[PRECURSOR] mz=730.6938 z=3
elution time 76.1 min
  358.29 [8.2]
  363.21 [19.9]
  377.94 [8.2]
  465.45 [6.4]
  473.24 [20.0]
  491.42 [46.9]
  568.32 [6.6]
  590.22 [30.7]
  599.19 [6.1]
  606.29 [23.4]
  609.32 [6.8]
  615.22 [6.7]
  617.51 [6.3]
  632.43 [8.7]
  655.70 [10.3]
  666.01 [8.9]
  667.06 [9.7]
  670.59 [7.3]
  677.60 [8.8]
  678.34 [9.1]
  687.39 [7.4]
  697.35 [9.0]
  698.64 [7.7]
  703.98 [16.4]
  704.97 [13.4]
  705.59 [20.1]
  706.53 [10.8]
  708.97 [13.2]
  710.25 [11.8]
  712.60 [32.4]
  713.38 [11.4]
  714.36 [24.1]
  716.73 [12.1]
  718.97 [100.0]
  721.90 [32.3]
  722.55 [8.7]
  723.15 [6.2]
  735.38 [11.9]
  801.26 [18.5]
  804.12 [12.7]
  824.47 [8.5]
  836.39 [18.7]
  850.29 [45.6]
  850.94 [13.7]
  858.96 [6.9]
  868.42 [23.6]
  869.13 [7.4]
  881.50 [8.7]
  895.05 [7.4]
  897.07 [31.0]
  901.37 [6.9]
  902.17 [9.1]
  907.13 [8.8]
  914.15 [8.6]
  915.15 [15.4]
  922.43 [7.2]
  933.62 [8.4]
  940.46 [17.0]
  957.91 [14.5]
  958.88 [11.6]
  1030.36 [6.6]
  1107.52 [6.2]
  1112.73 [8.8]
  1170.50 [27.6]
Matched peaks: {"363.21": "y3 +STR", "491.42": "y4 +Q", "590.22": "y5 +V", "836.39": "y7 +DM", "897.07": "y17++", "609.32": "b7", "1170.50": "b12", "850.29": "b17++", "957.91": "b19++ +QS", "473.24": "y4-H2O", "801.26": "b16++ or b9-H2O"}
ID: GPNEPGGIPFGFLADMVQSTR
Reliability: very likely
PTMs: none | Chemical formula: C97H148N26O30S | Calculated mass: 2189.0575 Da | Error: +0.9 ppm | Intensity explained: 29% | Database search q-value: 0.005 | Measured neutral mass: 2189.060 Da

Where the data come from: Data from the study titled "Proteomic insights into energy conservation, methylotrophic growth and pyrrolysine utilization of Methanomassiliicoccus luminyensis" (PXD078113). Sample species: Methanomassiliicoccus luminyensis B10. Sample conditions: strain: B10 (DSM 25720); material: cell pellet; medium: Mpt1 medium with 16.7 mM trimethylamine; setting: anoxic batch culture, H2/CO2 80:20, 37 °C, dark; time: early exponential growth phase; extract: whole-cell protein, SDS-PAGE in-gel digest. Protein digestion was performed with trypsin. The measurements used LTQ Orbitrap as the mass spectrometer and CID for fragmentation. Fragments were measured at unit resolution, so match them within 0.5 m/z.